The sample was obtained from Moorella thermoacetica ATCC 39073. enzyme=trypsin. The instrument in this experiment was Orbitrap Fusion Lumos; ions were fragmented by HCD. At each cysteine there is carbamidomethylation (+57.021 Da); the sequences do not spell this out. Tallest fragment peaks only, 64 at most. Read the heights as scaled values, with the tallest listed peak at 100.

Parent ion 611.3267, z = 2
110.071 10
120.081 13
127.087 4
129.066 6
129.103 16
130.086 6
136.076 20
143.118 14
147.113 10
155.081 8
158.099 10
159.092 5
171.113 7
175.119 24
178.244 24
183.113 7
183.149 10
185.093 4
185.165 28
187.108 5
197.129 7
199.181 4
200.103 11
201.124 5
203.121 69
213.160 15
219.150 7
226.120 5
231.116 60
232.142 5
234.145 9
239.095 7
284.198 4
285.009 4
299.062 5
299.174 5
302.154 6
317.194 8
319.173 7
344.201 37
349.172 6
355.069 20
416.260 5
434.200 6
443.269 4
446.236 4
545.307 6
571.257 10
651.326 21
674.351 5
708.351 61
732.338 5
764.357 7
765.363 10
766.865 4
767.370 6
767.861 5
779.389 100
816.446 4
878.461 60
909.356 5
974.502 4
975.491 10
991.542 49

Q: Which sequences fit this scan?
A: MVLVAGPMTFR (very strong)

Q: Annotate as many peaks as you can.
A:
120.081	immonium F
127.087	int. GP-CO
129.066	int. AG
143.118	int. VA-CO
155.081	int. GP
171.113	int. VA
175.119	y1+
185.165	int. VL-CO
203.121	a2+
213.160	int. VL
226.120	int. AGP
231.116	b2+
284.198	int. LVA
344.201	b3+
443.269	b4+
651.326	y5+
708.351	y6+
779.389	y7+
878.461	y8+
991.542	y9+

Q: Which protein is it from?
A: Wadjet protein JetD C-terminal domain-containing protein (Moth_0491, Q2RL68), residues 215 to 225; it is shared, with other genes numbering 1.

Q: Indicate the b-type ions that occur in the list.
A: b2, b3 and b4.